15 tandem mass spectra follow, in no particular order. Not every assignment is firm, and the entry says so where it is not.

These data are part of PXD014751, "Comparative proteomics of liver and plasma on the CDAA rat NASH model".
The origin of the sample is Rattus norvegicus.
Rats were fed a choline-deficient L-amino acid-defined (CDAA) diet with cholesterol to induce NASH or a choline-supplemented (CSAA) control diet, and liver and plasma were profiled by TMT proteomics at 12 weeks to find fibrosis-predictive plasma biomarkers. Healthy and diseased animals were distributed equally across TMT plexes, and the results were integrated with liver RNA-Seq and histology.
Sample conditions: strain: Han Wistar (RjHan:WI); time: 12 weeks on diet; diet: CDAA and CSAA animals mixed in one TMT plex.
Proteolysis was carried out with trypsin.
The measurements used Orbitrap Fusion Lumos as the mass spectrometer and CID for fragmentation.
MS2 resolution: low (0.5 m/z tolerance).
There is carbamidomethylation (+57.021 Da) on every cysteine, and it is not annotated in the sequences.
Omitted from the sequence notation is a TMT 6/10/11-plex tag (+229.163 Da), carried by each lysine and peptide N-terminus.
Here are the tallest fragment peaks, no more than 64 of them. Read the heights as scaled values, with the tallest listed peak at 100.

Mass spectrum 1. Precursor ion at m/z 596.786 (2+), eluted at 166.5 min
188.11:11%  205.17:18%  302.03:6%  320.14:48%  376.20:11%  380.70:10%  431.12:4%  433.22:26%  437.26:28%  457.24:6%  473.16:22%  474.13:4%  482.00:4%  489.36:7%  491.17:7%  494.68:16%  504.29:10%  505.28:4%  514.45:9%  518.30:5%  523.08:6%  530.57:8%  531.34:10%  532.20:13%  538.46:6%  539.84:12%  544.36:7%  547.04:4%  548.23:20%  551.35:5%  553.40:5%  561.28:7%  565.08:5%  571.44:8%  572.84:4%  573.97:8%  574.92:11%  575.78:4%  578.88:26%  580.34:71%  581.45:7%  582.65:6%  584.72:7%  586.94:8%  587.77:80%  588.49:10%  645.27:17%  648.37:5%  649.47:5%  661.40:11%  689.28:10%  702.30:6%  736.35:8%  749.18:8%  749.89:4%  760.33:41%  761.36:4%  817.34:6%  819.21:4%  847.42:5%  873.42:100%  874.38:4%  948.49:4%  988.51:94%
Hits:
1. GSDEAALDW, probability 99%
Monoisotopic mass: 1191.5611 Da | Measured neutral mass: 1191.557 Da | Order not shown by the fragments: G1-D3, E4-A5
Interpreted peaks: 188.11 y1-NH3, 205.17 y1, 302.03 y2-H2O, 320.14 y2, 433.22 y3, 489.36 b3, 504.29 y4, 505.28 y4 isotope, 587.77 parent-H2O 2+, 689.28 b5, 760.33 b6, 761.36 b6 isotope, 873.42 b7, 874.38 b7 isotope, 988.51 b8

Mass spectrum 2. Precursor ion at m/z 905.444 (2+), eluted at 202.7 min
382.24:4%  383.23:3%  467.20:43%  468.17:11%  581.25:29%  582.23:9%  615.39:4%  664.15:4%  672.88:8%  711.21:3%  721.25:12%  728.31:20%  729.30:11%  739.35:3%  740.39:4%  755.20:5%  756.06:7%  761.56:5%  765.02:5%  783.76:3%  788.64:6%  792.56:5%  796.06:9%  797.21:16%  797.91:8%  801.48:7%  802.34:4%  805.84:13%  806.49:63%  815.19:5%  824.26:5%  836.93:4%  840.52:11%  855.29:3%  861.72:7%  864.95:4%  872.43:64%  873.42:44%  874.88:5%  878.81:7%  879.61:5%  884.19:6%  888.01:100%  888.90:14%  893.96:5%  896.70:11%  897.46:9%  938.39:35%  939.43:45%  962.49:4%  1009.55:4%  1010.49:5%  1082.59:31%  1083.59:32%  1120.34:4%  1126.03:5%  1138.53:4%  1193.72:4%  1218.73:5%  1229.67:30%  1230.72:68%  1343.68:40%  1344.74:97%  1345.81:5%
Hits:
1. DINDNAPIFNPSTY, probability 85%
Monoisotopic mass: 1808.8784 Da | Measured neutral mass: 1808.873 Da | Order not shown by the fragments: D1-N5, P7-I8, P11-Y14
Interpreted peaks: 467.20 y4, 468.17 y4 isotope, 581.25 y5, 582.23 y5 isotope, 711.21 y6-NH3, 728.31 y6, 729.30 y6 isotope, 801.48 b5, 802.34 b5 isotope, 872.43 b6, 873.42 b6 isotope, 896.70 parent-H2O 2+, 938.39 y8, 1009.55 y9, 1082.59 b8, 1229.67 b9, 1343.68 b10

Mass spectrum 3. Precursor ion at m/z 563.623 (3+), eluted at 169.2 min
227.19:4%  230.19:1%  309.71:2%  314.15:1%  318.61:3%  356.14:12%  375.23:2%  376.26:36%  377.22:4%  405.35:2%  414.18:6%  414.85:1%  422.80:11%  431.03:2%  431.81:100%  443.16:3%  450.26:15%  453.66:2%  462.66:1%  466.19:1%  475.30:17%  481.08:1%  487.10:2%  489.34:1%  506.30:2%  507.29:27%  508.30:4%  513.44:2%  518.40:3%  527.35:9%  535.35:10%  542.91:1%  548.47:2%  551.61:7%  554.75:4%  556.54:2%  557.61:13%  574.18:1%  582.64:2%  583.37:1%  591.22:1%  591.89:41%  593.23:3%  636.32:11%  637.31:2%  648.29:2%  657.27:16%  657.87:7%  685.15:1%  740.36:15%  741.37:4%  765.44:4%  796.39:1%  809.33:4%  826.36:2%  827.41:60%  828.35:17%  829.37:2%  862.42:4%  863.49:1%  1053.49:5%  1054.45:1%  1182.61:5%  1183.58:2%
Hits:
1. DFTFSPEEMK, probability 99%
Monoisotopic mass: 1687.8533 Da | Measured neutral mass: 1687.847 Da | Order not shown by the fragments: D1-T3
Interpreted peaks: 318.61 y3 2+, 376.26 y1, 377.22 y1 isotope, 414.18 b5 2+, 422.80 y5-H2O 2+, 431.81 y5 2+, 453.66 b6-H2O 2+, 475.30 y6 2+, 507.29 y2, 508.30 y2 isotope, 518.40 b7-H2O 2+, 527.35 b7 2+, 557.61 parent-H2O 3+, 591.89 b8 2+, 593.23 b3, 636.32 y3, 637.31 y3 isotope, 648.29 b9-H2O 2+, 657.27 b9 2+, 740.36 b4, 741.37 b4 isotope, 765.44 y4, 809.33 b5-H2O, 827.41 b5, 828.35 b5 isotope, 862.42 y5, 863.49 y5 isotope, 1053.49 b7, 1054.45 b7 isotope, 1182.61 b8, 1183.58 b8 isotope

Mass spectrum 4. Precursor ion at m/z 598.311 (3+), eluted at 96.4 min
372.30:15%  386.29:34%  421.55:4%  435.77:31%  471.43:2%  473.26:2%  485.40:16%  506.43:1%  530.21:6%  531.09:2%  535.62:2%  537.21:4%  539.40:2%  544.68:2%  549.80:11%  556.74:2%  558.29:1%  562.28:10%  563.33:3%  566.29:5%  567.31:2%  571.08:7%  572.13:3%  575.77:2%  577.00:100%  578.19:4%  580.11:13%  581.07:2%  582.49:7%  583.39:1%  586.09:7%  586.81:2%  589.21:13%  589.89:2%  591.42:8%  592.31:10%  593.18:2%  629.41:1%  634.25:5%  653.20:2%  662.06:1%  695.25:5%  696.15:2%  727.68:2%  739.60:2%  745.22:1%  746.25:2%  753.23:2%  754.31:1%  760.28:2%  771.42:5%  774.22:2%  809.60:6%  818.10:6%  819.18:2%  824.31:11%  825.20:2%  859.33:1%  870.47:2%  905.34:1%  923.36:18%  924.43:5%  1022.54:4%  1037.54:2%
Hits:
1. IQYHVVETGSM(ox)GAR, probability 99%
Monoisotopic mass: 1791.9141 Da | Measured neutral mass: 1791.911 Da | Order not shown by the fragments: I1-Y3, T8-G9, S10-R14
Interpreted peaks: 386.29 b4 2+, 435.77 b5 2+, 485.40 b6 2+, 537.21 y5, 549.80 b7 2+, 580.11 y11 2+, 592.31 parent-H2O 3+, 634.25 b3, 695.25 y7, 696.15 y7 isotope, 771.42 b4, 824.31 y8, 825.20 y8 isotope, 870.47 b5, 923.36 y9, 924.43 y9 isotope, 1022.54 y10

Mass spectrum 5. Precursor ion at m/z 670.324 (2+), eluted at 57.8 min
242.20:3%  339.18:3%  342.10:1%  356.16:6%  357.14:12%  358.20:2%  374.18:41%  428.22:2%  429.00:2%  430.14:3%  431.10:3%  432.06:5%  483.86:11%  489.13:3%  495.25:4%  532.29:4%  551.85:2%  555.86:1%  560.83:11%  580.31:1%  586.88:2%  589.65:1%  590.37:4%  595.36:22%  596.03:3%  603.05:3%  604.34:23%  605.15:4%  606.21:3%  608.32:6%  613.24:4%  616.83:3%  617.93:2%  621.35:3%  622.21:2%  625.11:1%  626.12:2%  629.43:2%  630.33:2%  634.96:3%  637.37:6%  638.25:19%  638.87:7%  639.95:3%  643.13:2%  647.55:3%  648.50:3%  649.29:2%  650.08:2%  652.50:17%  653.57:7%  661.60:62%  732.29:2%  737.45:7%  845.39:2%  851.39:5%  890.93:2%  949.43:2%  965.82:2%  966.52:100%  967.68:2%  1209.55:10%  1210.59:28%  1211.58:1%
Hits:
1. QHLENDPGSN, probability 99%
Monoisotopic mass: 1338.6367 Da | Measured neutral mass: 1338.633 Da | Order not shown by the fragments: P7-G8
Interpreted peaks: 356.16 y4-H2O, 357.14 y4-NH3, 358.20 b1, 374.18 y4, 483.86 b6 2+, 489.13 y5, 495.25 b2, 560.83 b8 2+, 590.37 b3-H2O, 595.36 b9-H2O 2+, 604.34 b9 2+, 608.32 b3, 661.60 parent-H2O 2+, 737.45 b4, 845.39 y8, 851.39 b5, 949.43 b6-NH3, 966.52 b6, 967.68 b6 isotope

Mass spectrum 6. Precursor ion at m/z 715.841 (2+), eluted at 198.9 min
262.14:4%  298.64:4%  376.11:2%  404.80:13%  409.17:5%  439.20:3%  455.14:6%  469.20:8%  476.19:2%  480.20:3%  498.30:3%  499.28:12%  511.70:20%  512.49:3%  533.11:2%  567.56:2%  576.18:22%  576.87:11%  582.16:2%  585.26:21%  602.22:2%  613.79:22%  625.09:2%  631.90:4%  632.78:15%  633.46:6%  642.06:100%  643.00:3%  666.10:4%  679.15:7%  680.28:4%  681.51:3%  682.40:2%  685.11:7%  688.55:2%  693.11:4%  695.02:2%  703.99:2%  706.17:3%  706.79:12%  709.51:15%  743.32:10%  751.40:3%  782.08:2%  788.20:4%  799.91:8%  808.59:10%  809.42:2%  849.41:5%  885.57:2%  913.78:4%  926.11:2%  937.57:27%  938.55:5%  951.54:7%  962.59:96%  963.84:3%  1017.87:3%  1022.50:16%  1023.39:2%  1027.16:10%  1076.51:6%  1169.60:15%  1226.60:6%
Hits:
1. YQTEAEAFGW, probability 90%
Monoisotopic mass: 1429.6717 Da | Measured neutral mass: 1429.667 Da | Order not shown by the fragments: Y1-E4, A5-E6
Interpreted peaks: 262.14 y2, 409.17 y3, 480.20 y4, 706.79 parent-H2O 2+, 751.40 b4, 951.54 b6, 1022.50 b7, 1023.39 b7 isotope, 1169.60 b8, 1226.60 b9

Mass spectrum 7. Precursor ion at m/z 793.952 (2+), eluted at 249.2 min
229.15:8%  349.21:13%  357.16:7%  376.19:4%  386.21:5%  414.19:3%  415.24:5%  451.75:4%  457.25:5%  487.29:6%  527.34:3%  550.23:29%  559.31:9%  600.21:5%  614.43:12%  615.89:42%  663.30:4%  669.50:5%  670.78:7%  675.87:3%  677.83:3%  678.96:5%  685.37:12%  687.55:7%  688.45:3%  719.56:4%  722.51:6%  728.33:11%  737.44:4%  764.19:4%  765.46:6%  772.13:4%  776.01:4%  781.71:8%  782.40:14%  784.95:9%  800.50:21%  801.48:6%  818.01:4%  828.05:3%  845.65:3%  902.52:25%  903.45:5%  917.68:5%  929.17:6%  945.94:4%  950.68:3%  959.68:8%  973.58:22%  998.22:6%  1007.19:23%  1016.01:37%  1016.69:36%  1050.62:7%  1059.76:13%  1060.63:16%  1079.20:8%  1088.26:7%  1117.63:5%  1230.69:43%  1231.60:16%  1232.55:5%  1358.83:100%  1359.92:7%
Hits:
1. MISDLIASGIQPL, probability 99%
Monoisotopic mass: 1585.8952 Da | Measured neutral mass: 1585.889 Da | Order not shown by the fragments: M1-I6, P12-L13
Interpreted peaks: 229.15 y2, 357.16 y3, 457.25 b2-NH3, 527.34 y5, 614.43 y6, 685.37 y7, 784.95 parent-H2O 2+, 902.52 b6, 903.45 b6 isotope, 973.58 b7, 1060.63 b8, 1117.63 b9, 1230.69 b10, 1231.60 b10 isotope, 1358.83 b11, 1359.92 b11 isotope

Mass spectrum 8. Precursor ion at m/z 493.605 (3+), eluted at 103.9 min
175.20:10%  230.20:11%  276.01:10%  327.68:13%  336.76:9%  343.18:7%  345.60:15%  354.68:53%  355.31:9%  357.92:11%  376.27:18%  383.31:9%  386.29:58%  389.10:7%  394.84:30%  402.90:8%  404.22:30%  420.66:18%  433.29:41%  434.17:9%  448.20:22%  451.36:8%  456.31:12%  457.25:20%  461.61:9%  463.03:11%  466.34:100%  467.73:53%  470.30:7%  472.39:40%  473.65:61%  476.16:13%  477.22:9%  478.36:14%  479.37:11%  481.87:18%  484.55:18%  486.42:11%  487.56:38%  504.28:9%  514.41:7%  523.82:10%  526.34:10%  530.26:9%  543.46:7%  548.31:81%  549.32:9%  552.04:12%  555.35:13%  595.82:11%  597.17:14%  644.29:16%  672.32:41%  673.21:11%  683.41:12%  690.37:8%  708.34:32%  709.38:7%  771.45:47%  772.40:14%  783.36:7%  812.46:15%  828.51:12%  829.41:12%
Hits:
1. NLSQVCDGK, probability 99%
Monoisotopic mass: 1477.7965 Da | Measured neutral mass: 1477.793 Da | Order not shown by the fragments: N1-L2, S3-Q4
Interpreted peaks: 327.68 b4-H2O 2+, 336.76 b4 2+, 354.68 y4 2+, 376.27 y1, 386.29 b5 2+, 404.22 y5 2+, 433.29 y2, 434.17 y2 isotope, 457.25 b2, 466.34 b6 2+, 487.56 parent-H2O 3+, 523.82 b7 2+, 526.34 b3-H2O, 530.26 y3-H2O, 543.46 b8-H2O 2+, 548.31 y3, 549.32 y3 isotope, 672.32 b4, 673.21 b4 isotope, 708.34 y4, 709.38 y4 isotope, 771.45 b5, 772.40 b5 isotope

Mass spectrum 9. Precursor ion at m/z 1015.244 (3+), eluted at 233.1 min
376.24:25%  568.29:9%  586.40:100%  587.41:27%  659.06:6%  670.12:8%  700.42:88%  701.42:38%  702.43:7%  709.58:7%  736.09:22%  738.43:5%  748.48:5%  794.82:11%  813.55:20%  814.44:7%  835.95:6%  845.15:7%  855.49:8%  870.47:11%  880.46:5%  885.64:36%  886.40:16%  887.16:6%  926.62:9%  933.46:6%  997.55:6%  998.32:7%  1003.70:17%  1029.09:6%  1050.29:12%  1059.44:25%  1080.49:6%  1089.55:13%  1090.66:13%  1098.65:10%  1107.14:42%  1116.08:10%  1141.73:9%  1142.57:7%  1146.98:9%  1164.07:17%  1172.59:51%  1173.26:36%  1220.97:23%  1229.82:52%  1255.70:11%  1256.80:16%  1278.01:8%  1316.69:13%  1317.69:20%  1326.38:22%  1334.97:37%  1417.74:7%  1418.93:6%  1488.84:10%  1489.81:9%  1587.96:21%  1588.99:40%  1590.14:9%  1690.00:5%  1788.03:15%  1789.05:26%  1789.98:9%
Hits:
1. GSLGGFGGAGVGGITAVTVN(deam)QSLLNPLK, probability 80%
2. GSLGGFGGAGVGGITAVTVNQ(deam)SLLNPLK, probability 10%
Measured neutral mass: 3042.710 Da
Interpreted peaks (best match): 376.24 y1, 586.40 y3, 587.41 y3 isotope, 659.06 b14 2+, 700.42 y4, 701.42 y4 isotope, 709.58 b15 2+, 736.09 b16-H2O 2+, 748.48 b6, 794.82 b17 2+, 813.55 y5, 814.44 y5 isotope, 835.95 b18-H2O 2+, 845.15 b18 2+, 855.49 y14-H2O 2+, 885.64 b19-H2O 2+, 926.62 y6, 933.46 b9, 1059.44 b22 2+, 1089.55 b11, 1107.14 b23-H2O 2+, 1116.08 b23 2+, 1141.73 y8, 1142.57 y8 isotope, 1172.59 b24 2+, 1229.82 b25 2+, 1256.80 y9, 1316.69 b14, 1334.97 b27 2+, 1417.74 b15, 1418.93 b15 isotope, 1488.84 b16, 1489.81 b16 isotope, 1587.96 b17, 1788.03 b19

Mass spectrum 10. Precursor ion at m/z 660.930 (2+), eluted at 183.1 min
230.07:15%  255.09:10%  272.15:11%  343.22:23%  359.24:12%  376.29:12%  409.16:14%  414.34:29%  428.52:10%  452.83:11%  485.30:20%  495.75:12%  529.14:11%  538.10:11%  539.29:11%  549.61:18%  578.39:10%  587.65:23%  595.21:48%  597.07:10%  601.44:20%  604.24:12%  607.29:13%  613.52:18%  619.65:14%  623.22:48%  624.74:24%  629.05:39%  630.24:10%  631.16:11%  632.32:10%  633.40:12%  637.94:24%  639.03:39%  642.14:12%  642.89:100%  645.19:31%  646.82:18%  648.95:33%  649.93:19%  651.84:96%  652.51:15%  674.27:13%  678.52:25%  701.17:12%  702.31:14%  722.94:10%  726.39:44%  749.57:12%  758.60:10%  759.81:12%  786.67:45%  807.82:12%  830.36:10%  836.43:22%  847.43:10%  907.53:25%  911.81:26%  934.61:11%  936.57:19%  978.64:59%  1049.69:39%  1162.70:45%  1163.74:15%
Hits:
1. LAAQLPLIPR, probability 99%
Monoisotopic mass: 1319.8492 Da | Measured neutral mass: 1319.845 Da | Order not shown by the fragments: P6-L7, P9-R10
Interpreted peaks: 255.09 y2-NH3, 272.15 y2, 343.22 b1, 414.34 b2, 485.30 b3, 595.21 y5, 613.52 b4, 651.84 parent-H2O 2+, 726.39 b5, 836.43 y7, 907.53 y8, 936.57 b7, 978.64 y9, 1049.69 b8

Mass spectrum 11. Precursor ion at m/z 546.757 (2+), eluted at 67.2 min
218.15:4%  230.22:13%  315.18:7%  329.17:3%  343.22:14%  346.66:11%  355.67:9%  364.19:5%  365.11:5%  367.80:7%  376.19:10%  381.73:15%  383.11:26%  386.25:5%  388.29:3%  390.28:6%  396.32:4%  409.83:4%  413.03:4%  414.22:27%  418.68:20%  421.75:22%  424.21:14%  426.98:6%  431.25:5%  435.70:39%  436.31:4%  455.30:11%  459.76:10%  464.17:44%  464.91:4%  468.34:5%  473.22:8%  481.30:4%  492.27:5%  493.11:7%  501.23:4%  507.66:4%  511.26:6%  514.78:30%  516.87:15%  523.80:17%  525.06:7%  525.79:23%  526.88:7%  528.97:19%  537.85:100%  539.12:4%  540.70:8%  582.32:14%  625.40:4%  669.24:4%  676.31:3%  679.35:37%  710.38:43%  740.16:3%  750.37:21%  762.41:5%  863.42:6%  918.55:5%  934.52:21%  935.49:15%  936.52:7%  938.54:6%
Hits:
1. GHGTQCGF, probability 98%
Monoisotopic mass: 1091.5021 Da | Measured neutral mass: 1091.499 Da | Order not shown by the fragments: G1-H2
Interpreted peaks: 355.67 b5 2+, 383.11 y3, 396.32 a2, 424.21 b2, 435.70 b6 2+, 464.17 b7 2+, 481.30 b3, 511.26 y4, 537.85 parent-H2O 2+, 582.32 b4, 669.24 y6, 710.38 b5

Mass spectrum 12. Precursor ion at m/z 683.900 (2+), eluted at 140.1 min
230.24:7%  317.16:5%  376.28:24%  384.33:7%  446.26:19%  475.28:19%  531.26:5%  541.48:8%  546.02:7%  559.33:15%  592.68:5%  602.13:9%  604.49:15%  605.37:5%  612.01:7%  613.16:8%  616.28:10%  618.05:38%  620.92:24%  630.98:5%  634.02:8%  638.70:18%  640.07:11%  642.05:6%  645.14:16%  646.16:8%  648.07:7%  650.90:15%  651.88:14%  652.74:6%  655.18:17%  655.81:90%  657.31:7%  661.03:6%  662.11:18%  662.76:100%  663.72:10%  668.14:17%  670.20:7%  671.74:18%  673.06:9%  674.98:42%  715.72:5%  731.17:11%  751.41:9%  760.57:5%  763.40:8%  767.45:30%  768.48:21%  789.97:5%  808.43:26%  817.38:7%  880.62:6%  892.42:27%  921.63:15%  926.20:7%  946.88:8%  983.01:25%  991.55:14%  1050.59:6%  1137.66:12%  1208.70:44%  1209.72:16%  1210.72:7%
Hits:
1. SELGFEVK, probability 99%
Monoisotopic mass: 1365.7910 Da | Measured neutral mass: 1365.785 Da | Order not shown by the fragments: none
Interpreted peaks: 317.16 b1, 376.28 y1, 446.26 b2, 475.28 y2, 531.26 a3, 559.33 b3, 604.49 y3, 605.37 y3 isotope, 616.28 b4, 674.98 parent-H2O 2+, 751.41 y4, 763.40 b5, 808.43 y5, 892.42 b6, 921.63 y6, 991.55 b7, 1050.59 y7

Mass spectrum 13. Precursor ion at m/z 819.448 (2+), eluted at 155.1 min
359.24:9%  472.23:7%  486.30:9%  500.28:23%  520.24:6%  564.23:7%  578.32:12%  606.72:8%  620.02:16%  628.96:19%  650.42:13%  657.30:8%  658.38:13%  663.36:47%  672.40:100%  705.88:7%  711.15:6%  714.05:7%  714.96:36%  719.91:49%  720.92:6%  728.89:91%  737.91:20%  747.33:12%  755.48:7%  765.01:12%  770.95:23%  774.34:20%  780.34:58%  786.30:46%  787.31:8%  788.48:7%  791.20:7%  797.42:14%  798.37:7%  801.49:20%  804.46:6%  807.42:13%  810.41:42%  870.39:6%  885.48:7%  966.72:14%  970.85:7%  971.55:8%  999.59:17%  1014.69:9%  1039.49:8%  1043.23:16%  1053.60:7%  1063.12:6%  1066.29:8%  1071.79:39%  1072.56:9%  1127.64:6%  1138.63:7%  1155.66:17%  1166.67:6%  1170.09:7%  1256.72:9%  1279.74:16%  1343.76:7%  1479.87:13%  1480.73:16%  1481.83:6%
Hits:
1. ELIREEGVTSLY, probability 99%
Monoisotopic mass: 1636.8875 Da | Measured neutral mass: 1636.881 Da | Order not shown by the fragments: R4-E5, G7-V8
Interpreted peaks: 359.24 b1, 472.23 b2, 500.28 b6 2+, 564.23 y5-H2O, 578.32 b8 2+, 628.96 b9 2+, 672.40 b10 2+, 728.89 b11 2+, 810.41 parent-H2O 2+, 870.39 b5, 971.55 a6, 999.59 b6, 1039.49 b7-NH3, 1053.60 y9, 1127.64 a8, 1138.63 b8-NH3, 1155.66 b8, 1166.67 y10, 1256.72 b9, 1279.74 y11, 1343.76 b10

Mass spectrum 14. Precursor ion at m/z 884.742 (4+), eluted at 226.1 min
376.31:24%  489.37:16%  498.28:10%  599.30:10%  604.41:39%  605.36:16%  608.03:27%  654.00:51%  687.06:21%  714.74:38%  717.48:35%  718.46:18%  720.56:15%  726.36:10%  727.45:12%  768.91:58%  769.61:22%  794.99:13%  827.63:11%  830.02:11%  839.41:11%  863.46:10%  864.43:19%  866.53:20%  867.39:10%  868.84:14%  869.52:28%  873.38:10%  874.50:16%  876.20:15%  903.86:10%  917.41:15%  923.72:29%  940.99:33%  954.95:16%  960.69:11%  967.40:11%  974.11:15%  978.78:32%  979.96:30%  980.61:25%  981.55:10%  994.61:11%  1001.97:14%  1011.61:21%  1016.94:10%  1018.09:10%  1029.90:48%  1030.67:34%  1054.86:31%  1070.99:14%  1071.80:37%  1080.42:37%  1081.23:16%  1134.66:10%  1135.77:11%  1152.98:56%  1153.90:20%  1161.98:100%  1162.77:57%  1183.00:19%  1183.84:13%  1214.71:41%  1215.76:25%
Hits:
1. ITCITKEENIANIVTYPDDGLIDLK, probability 90%
Monoisotopic mass: 3534.9464 Da | Measured neutral mass: 3534.939 Da | Order not shown by the fragments: I1-A11, I13-V14, P17-D23
Interpreted peaks: 376.31 y1, 489.37 y2, 604.41 y3 or b3, 608.03 y9 2+, 717.48 y4 or b4, 866.53 b11 2+, 923.72 b12 2+, 1029.90 b14 2+, 1080.42 b15 2+, 1161.98 b16 2+, 1214.71 y9, 1215.76 y9 isotope

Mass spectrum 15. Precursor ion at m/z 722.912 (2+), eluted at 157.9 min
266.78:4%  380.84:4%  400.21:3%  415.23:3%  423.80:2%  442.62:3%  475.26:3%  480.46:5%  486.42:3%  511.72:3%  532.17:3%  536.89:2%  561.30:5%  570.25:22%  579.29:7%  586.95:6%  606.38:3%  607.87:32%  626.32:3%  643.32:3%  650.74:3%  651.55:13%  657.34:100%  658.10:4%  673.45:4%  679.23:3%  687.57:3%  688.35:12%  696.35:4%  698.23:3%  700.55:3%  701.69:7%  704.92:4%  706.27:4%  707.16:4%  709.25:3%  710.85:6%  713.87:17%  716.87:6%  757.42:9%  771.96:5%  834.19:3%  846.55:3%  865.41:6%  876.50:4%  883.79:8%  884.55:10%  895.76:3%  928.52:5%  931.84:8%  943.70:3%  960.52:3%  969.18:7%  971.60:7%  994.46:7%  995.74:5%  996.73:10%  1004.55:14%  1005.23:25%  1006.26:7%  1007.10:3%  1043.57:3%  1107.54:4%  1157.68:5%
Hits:
1. TASAQPVSSVGVL, probability 85%
Monoisotopic mass: 1443.8136 Da | Measured neutral mass: 1443.809 Da | Order not shown by the fragments: T1-A2, S3-Q5, P6-V7, S9-V10, G11-L13
Interpreted peaks: 561.30 y6, 688.35 b5, 713.87 parent-H2O 2+, 757.42 y8, 884.55 b7, 971.60 b8, 1043.57 y11, 1157.68 b10